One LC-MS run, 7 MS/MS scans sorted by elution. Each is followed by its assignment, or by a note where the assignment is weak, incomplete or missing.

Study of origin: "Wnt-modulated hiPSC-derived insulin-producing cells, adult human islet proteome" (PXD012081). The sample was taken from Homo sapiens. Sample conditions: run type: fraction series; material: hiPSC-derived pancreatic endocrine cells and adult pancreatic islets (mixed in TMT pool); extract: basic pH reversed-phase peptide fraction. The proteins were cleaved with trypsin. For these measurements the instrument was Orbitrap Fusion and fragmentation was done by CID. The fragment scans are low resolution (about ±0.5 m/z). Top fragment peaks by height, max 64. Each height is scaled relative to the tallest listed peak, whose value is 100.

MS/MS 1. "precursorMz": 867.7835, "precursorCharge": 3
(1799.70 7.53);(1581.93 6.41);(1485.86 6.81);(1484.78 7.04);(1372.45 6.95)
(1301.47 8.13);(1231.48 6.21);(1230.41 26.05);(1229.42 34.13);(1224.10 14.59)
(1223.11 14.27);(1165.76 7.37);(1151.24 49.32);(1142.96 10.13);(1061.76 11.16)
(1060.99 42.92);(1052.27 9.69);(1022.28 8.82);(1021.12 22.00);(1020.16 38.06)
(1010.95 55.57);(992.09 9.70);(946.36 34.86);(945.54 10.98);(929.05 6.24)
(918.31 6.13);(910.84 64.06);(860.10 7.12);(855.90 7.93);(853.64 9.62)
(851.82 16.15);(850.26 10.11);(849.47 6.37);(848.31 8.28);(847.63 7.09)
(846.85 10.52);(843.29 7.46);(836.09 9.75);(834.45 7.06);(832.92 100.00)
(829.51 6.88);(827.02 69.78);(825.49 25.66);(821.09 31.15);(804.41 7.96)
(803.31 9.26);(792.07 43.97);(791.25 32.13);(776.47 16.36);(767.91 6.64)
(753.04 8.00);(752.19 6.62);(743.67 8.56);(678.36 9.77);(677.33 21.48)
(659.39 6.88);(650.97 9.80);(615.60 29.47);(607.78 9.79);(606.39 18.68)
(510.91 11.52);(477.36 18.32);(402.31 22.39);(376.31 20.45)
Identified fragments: [(402.31, "y5++"), (510.91, "b8++"), (607.78, "b10++"), (615.60, "y9++"), (650.97, "y10++"), (659.39, "b5+"), (767.91, "y20+++"), (791.25, "y13++"), (803.31, "y5+"), (843.29, "b7-NH3+"), (918.31, "y6+"), (1151.24, "y20++"), (1165.76, "b19++"), (1229.42, "y9+"), (1230.41, "y9+ isotope"), (1301.47, "b11+"), (1372.45, "b12+"), (1484.78, "y12+"), (1485.86, "y12+ isotope"), (1581.93, "y13+")]
Peptide candidates:
1. [TMT6plex]-APSSSSNC[Carbamidomethyl]PPSAPTLDSSK[TMT6plex]PR (confidence 99%)
Modifications: a TMT 6/10/11-plex tag on the N-terminus, carbamidomethylation on C8 and a TMT 6/10/11-plex tag on K19
Bonds covered: 10 of 20
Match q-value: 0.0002

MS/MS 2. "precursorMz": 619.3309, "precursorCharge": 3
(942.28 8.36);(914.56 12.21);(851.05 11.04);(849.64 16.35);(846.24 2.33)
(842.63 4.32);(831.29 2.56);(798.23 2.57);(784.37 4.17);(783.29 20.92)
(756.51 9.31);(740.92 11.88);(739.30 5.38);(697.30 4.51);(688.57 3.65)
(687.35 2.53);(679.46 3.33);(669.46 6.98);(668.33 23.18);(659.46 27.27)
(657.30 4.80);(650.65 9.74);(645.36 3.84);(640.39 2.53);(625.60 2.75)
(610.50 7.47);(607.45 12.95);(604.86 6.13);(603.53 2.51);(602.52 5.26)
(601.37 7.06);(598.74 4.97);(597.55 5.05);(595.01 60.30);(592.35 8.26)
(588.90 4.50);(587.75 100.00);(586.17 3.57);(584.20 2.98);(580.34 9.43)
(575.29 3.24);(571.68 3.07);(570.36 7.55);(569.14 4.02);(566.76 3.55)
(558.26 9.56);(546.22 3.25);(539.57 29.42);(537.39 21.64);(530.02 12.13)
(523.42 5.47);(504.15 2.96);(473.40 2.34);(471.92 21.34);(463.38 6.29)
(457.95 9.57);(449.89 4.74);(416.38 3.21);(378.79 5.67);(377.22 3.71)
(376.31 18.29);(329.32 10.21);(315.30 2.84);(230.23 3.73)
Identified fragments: [(329.32, "b4++"), (376.31, "y1+"), (377.22, "y1+ isotope"), (378.79, "b5++"), (457.95, "y5++"), (471.92, "b6++"), (537.39, "b7++"), (539.57, "y2+"), (595.01, "b8++"), (640.39, "b4-NH3+"), (657.30, "b4+"), (659.46, "b9++"), (668.33, "y3+"), (669.46, "y3+ isotope"), (740.92, "b10++"), (756.51, "b5+"), (783.29, "y4+"), (784.37, "y4+ isotope"), (914.56, "y5+")]
Peptide candidates:
1. [TMT6plex]-RAAEVWMDEYK[TMT6plex] (confidence 99%)
Modifications: a TMT 6/10/11-plex tag on the N-terminus and a TMT 6/10/11-plex tag on K11
Bonds covered: 7 of 10
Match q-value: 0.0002

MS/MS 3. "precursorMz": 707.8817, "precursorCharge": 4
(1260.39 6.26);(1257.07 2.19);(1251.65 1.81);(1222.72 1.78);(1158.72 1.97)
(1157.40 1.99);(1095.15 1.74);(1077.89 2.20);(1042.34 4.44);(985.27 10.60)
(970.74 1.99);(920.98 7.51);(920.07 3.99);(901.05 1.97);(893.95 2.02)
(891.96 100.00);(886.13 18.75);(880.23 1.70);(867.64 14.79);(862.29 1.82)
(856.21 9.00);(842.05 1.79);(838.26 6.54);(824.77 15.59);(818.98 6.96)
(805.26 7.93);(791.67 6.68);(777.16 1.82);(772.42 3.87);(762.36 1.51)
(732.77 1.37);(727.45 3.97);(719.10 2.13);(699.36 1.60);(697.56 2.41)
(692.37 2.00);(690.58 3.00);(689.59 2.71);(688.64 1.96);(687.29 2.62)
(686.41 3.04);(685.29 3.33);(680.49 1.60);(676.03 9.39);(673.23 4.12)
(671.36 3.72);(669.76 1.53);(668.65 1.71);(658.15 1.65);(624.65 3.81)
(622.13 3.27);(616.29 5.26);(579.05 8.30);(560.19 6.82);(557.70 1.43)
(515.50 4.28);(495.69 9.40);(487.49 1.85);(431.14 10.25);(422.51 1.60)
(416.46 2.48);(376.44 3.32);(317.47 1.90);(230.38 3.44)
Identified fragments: [(376.44, "y1+"), (416.46, "b2+"), (431.14, "y5++"), (495.69, "y6++"), (579.05, "y10+++"), (805.26, "y16+++"), (838.26, "y17+++"), (856.21, "b11++"), (867.64, "y10++"), (985.27, "b13++"), (1042.34, "b14++"), (1077.89, "y14++")]
Peptide candidates:
1. [TMT6plex]-SVVC[Carbamidomethyl]SGFEK[TMT6plex]EEEENLTRK[TMT6plex] (confidence 99%)
Modifications: a TMT 6/10/11-plex tag on the N-terminus, carbamidomethylation on C4, a TMT 6/10/11-plex tag on K9 and a TMT 6/10/11-plex tag on K18
Bonds covered: 9 of 17
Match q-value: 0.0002

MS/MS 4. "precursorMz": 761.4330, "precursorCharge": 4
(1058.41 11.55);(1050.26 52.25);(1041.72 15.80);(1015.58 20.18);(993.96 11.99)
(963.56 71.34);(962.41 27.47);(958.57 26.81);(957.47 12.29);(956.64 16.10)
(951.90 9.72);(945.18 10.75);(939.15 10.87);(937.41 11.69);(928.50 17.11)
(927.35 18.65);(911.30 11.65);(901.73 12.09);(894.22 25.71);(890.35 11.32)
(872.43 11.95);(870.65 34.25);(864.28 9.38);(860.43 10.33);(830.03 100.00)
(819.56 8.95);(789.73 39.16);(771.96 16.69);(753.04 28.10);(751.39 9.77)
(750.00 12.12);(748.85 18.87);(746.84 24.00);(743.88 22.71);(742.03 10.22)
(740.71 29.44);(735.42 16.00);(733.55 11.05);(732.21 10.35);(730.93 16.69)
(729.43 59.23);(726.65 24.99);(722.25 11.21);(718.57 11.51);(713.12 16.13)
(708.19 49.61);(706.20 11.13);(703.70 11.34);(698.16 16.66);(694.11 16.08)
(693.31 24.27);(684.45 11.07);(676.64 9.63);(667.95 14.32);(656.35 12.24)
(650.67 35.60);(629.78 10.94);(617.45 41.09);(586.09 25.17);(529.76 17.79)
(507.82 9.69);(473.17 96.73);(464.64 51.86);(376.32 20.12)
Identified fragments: [(376.32, "y1+"), (464.64, "y4++"), (473.17, "b4++"), (586.09, "b6++"), (650.67, "b7++"), (733.55, "y2+"), (771.96, "b9++"), (872.43, "y11++"), (894.22, "b11++"), (1050.26, "y14++")]
Peptide candidates:
1. [TMT6plex]-LK[TMT6plex]EDILENEDEQNSPPK[TMT6plex]K[TMT6plex] (confidence 99%)
Modifications: a TMT 6/10/11-plex tag on the N-terminus, a TMT 6/10/11-plex tag on K2, a TMT 6/10/11-plex tag on K17 and a TMT 6/10/11-plex tag on K18
Bonds covered: 8 of 17
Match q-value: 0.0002

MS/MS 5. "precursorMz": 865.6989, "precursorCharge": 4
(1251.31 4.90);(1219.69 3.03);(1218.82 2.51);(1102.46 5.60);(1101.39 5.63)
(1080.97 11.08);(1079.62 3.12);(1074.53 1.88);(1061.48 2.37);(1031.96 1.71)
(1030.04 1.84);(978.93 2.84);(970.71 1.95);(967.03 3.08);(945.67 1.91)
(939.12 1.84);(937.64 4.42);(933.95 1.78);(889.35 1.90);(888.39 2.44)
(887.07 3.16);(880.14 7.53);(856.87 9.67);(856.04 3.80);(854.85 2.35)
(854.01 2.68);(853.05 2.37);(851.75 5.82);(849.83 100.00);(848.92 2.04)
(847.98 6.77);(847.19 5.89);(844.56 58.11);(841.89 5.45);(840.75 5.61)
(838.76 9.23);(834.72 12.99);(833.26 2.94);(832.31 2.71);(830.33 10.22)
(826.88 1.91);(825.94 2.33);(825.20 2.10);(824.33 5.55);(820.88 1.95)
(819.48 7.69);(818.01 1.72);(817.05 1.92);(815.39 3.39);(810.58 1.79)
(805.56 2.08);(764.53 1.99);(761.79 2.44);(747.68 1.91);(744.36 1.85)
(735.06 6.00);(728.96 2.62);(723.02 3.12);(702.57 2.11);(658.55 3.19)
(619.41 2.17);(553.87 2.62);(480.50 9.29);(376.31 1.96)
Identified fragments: [(480.50, "b4++"), (553.87, "b5++"), (834.72, "y20+++ or b15+++"), (844.56, "b3+ or y13++"), (880.14, "y14++"), (887.07, "b11++"), (937.64, "y15++"), (1061.48, "y17++"), (1219.69, "b6-H2O+"), (1251.31, "y20++")]
Peptide candidates:
1. [TMT6plex]-K[TMT6plex]QEDFMTTM[Oxidation]DANEEK[TMT6plex]INAVVETGR (confidence 90%)
2. [TMT6plex]-K[TMT6plex]QEDFM[Oxidation]TTMDANEEK[TMT6plex]INAVVETGR (confidence 5%)
Localization is not certain.
Modifications: a TMT 6/10/11-plex tag on the N-terminus, a TMT 6/10/11-plex tag on K1, oxidation on M9 and a TMT 6/10/11-plex tag on K15
Bonds covered: 6 of 23
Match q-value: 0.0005

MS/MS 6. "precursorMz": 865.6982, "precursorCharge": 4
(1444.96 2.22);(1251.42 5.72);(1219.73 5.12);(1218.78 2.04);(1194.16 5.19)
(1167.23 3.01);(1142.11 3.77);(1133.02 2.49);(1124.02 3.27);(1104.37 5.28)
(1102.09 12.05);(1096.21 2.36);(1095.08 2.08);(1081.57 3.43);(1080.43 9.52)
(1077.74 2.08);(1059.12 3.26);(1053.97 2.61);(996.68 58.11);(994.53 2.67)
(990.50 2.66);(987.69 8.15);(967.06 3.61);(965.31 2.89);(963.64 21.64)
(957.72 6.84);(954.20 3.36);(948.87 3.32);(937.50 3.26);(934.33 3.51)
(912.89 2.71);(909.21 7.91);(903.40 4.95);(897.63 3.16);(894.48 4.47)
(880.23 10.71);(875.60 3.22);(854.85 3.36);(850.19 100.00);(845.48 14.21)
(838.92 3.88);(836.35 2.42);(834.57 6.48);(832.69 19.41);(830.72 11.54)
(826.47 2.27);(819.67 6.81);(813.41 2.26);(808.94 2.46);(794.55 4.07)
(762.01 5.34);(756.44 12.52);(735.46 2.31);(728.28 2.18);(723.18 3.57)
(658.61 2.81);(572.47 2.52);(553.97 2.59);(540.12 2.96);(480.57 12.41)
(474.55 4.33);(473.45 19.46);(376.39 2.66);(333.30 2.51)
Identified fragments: [(333.30, "y3+"), (480.57, "b4++"), (826.47, "b3-H2O+"), (845.48, "y8+"), (880.23, "y14++"), (937.50, "y15++"), (1444.96, "y11+")]
Peptide candidates:
1. [TMT6plex]-K[TMT6plex]QEDFM[Oxidation]TTMDANEEK[TMT6plex]INAVVETGR (confidence 75%)
2. [TMT6plex]-K[TMT6plex]QEDFMTTM[Oxidation]DANEEK[TMT6plex]INAVVETGR (confidence 15%)
Localization is not certain.

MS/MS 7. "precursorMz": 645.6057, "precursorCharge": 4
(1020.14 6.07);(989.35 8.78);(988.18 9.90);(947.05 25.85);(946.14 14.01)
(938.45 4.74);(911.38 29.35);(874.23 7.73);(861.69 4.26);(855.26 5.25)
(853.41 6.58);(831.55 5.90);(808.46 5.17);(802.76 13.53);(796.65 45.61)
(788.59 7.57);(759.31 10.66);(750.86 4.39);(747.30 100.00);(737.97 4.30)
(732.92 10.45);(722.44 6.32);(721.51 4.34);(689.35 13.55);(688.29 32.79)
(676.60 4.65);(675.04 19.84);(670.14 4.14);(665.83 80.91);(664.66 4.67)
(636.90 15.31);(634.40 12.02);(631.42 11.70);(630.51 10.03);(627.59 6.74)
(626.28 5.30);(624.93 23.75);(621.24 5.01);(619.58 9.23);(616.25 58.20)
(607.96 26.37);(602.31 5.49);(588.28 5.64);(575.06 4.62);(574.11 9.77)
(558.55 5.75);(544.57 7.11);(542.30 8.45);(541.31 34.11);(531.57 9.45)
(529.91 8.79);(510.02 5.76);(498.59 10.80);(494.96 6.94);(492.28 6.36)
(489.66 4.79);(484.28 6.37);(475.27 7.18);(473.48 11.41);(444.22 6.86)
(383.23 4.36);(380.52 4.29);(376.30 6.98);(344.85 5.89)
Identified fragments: [(383.23, "y3+"), (473.48, "b5++"), (484.28, "y4+"), (529.91, "b6++"), (541.31, "y5+"), (542.30, "y5+ isotope"), (588.28, "b4+"), (616.25, "b8++"), (665.83, "b9++"), (688.29, "y6+"), (689.35, "y6+ isotope"), (732.92, "y13++"), (747.30, "b10++"), (759.31, "y7+"), (796.65, "b11++"), (802.76, "b19+++"), (853.41, "b12++"), (874.23, "y8+"), (911.38, "b13++"), (1020.14, "b15++")]
Peptide candidates:
1. [TMT6plex]-ASLSK[TMT6plex]LGDVYVNDAFGTAHR (confidence 99%)
Modifications: a TMT 6/10/11-plex tag on the N-terminus and a TMT 6/10/11-plex tag on K5
Bonds covered: 15 of 19
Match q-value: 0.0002